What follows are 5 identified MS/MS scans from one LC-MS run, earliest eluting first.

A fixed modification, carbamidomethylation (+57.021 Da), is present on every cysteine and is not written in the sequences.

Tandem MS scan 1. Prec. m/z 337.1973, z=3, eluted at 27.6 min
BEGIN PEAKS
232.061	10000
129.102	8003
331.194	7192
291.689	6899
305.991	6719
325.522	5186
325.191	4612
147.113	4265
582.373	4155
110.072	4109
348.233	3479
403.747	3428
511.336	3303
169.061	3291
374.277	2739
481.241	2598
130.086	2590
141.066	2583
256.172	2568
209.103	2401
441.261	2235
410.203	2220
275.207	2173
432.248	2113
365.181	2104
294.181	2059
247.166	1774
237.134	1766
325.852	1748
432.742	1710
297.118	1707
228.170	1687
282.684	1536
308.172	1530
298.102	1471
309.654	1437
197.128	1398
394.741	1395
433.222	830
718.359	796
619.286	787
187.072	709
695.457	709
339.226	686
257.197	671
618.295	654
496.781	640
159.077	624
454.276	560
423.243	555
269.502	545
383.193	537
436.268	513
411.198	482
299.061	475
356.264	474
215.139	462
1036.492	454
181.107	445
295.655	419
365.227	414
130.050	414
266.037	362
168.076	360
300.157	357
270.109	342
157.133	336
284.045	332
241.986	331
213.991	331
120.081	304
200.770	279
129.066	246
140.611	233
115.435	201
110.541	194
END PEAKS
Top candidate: QGEIAHVKK - 99%
Chemical formula: C44H76N14O13
Calculated mass: 1008.5716 Da
Precursor mass error: -1.5 ppm
Cleavages seen: 7 of 8
Protein's organism: Homo sapiens
Labelled peaks: imm. H (110.072), y1-18 (129.102), y1-17 (130.086), y1 (147.113), GE-28 internal (159.077), b2-18 (168.076), b2-17 (169.061), AH-28 internal (181.107), GE internal (187.072), AH internal (209.103), VK internal (228.170), HV internal (237.134), y4^2+ (256.172), y2-18 (257.197), y2 (275.207), y5^2+ (291.689), b3-18 (297.118), b3-17 (298.102), GEI internal (300.157), AHV internal (308.172), b6-18^2+ (309.654), precursor-18^3+ (331.194), y6^2+ (348.233), y3-18 (356.264), HVK internal (365.227), y3 (374.277), y7-18^2+ (403.747), b4-18 (410.203), AHVK internal (436.268), y8^2+ (441.261), b5-18 (481.241), y4 (511.336), y5 (582.373), b6-18 (618.295), b6-17 (619.286), y6 (695.457), b7-17 (718.359)

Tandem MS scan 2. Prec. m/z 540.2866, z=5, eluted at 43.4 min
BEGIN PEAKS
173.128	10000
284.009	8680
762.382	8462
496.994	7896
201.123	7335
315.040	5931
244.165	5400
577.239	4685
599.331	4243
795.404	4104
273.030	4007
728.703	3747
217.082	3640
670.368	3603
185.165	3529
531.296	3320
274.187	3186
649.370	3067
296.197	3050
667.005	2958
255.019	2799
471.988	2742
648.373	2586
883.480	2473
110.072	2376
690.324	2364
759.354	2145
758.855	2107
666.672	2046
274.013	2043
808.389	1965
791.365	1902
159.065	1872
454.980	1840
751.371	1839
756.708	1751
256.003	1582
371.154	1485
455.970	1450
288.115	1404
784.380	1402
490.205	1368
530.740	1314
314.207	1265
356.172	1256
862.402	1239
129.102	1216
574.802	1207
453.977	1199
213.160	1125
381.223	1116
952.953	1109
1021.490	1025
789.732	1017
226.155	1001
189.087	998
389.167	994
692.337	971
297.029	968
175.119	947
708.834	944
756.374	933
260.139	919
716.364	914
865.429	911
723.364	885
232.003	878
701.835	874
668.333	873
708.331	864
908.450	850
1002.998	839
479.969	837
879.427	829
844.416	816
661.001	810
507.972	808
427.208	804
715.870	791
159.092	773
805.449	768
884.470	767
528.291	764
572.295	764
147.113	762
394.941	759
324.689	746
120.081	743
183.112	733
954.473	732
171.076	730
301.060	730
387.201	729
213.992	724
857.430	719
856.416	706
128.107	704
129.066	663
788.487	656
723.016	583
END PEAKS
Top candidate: ISLVTWQRPDAPANHQNVAAFHPK - 99%
Chemical formula: C122H185N37O33
Calculated mass: 2696.3936 Da
Precursor mass error: +1.1 ppm
Cleavages seen: 15 of 23
Protein's organism: Homo sapiens
Labelled peaks: imm. H (110.072), imm. F (120.081), y1-18 (129.102), y1 (147.113), imm. W (159.092), a2 (173.128), b2-18 (183.112), b2 (201.123), y2-18 (226.155), y2 (244.165), b3-18 (296.197), b3 (314.207), AFH internal (356.172), y3 (381.223), VTW internal (387.201), AAFH internal (427.208), y4 (528.291), TWQR internal (572.295), y10^2+ (574.802), y5 (599.331), y18^3+ (666.672), y18^3+ M+1 (667.005), y6 (670.368), y13^2+ (715.870), y19^3+ (728.703), y20^3+ (762.382), y21^3+ (795.404), y16^2+ (857.430), y8 (883.480)

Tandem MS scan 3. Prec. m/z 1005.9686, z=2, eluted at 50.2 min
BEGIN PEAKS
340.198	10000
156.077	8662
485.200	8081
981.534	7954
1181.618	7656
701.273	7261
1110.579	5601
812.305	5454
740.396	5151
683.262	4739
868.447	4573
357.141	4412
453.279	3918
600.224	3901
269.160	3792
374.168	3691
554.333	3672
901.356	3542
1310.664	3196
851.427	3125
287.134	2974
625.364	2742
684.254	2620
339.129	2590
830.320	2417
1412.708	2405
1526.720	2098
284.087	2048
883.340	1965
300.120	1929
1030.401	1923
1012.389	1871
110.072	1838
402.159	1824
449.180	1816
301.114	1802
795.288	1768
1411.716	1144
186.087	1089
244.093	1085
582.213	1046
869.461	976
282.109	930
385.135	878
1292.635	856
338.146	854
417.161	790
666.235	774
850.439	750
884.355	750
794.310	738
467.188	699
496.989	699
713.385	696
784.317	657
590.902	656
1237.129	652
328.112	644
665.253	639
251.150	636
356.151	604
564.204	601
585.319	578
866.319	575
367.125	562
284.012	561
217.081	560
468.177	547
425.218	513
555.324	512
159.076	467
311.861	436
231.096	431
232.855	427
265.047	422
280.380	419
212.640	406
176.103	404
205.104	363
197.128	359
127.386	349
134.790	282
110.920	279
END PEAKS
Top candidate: [Gln->pyro-Glu]-QSTGQDTEAELQDATLALH - 99%
Chemical formula: C83H131N23O35
Calculated mass: 2009.9178 Da
Precursor mass error: +2.4 ppm
Cleavages seen: 16 of 18
Protein's organism: Homo sapiens
Labelled peaks: imm. H (110.072), y1 (156.077), TG internal (159.076), GQ internal (186.087), DT internal (217.081), TE internal (231.096), QD internal (244.093), y2-18 (251.150), y2 (269.160), b3-18 (282.109), TGQ internal (287.134), b3 (300.120), GQD internal (301.114), b4-18 (339.129), y3 (340.198), b4 (357.141), STGQ internal (374.168), TGQD internal (402.159), DTEA internal (417.161), y4 (453.279), b5-18 (467.188), b5-17 (468.177), b5 (485.200), y5 (554.333), b6-18 (582.213), b6 (600.224), y6 (625.364), b7-18 (683.262), b7-17 (684.254), b7 (701.273), y7 (740.396), b8-18 (812.305), b8 (830.320), y8-18 (850.439), y8-17 (851.427), y8 (868.447), b9-18 (883.340), b9 (901.356), y9 (981.534), b10-18 (1012.389), b10 (1030.401), y10 (1110.579), y11 (1181.618), y12-18 (1292.635), y12 (1310.664), y13 (1411.716), y14 (1526.720)

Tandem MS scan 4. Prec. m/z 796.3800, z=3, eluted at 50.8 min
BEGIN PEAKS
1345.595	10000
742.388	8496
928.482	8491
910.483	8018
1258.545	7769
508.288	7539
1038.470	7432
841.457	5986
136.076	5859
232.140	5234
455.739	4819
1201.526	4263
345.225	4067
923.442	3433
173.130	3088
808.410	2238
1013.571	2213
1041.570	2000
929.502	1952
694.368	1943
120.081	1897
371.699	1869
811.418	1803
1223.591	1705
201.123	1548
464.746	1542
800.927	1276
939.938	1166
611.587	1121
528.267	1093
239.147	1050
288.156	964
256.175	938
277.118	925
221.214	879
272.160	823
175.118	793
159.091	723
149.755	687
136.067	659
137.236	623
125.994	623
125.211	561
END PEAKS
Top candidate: VRYPPEVSISGYDDNWYLGR as its M+1 isotope - 90%
Chemical formula: C109H156N28O33
Calculated mass: 2385.1390 Da
Cleavages seen: 15 of 19
Protein's organism: Homo sapiens
Labelled peaks: imm. Y (136.076), imm. W (159.091), SI-28 internal (173.130), y1 (175.118), SI internal (201.123), y2 (232.140), b2-17 (239.147), b2 (256.175), SIS internal (288.156), y3 (345.225), b6^2+ (371.699), b8-18^2+ (455.739), b8^2+ (464.746), y4 (508.288), y5 (694.368), b6 (742.388), y6 (808.410), b7 (841.457), b8-18 (910.483), y7 (923.442), b8 (928.482), b16^2+ (939.938), a9 (1013.571), y8 (1038.470), b9 (1041.570), y9 (1201.526), y10 (1258.545), y11 (1345.595)

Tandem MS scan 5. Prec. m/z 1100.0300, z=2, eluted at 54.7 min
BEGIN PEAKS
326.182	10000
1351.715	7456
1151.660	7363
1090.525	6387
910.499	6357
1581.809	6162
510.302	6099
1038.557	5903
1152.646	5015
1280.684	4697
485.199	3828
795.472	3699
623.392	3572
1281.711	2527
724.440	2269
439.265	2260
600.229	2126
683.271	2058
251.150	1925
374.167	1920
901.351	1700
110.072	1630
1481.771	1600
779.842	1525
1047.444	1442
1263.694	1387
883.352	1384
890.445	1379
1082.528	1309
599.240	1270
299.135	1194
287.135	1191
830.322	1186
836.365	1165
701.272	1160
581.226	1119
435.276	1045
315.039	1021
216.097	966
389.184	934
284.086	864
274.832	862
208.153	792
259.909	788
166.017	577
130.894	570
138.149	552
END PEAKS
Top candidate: QSTGQDTEAELQDATLALHGL as its M+1 isotope - 90%
Chemical formula: C91H148N26O37
Calculated mass: 2197.0499 Da
Cleavages seen: 13 of 20
Protein's organism: Homo sapiens
Labelled peaks: imm. H (110.072), b2 (216.097), LH internal (251.150), TGQ internal (287.135), b3-18 (299.135), y3 (326.182), b4 (374.167), y4 (439.265), b5-17 (485.199), y5 (510.302), b6-18 (599.240), b6-17 (600.229), y6 (623.392), b7-17 (701.272), y7 (724.440), y8 (795.472), b8-17 (830.322), b9-17 (901.351), y9 (910.499), y10 (1038.557), precursor-18^2+ (1090.525), y12 (1280.684), y13 (1351.715), y15 (1581.809)

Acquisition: The sample under study is from Homo sapiens. Fragmentation mode: HCD.